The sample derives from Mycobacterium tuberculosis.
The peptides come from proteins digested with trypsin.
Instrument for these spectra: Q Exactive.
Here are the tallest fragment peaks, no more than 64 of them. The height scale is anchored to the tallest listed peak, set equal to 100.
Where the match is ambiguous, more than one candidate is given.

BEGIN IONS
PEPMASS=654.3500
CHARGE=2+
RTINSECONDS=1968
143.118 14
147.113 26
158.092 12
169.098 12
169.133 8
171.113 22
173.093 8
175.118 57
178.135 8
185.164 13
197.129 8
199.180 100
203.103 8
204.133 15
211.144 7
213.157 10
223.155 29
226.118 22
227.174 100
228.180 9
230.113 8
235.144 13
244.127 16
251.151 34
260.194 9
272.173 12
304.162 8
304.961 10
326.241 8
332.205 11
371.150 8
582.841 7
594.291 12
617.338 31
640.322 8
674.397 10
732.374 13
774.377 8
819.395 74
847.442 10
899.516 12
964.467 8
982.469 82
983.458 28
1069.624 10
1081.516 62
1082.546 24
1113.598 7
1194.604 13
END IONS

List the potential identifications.
* ILVYSDNVQTR: secure

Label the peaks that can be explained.
  175.118 y1+
  617.338 y5+
  732.374 y6+
  819.395 y7+
  982.469 y8+
  1081.516 y9+
  1194.604 y10+
  227.174 b2+
  326.241 b3+
  158.092 y1-NH3+
  964.467 y8-H2O+
  199.180 a2+
  185.164 internal LV-CO
  213.157 internal LV
  230.113 internal QT

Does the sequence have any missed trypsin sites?
The peptide contains none.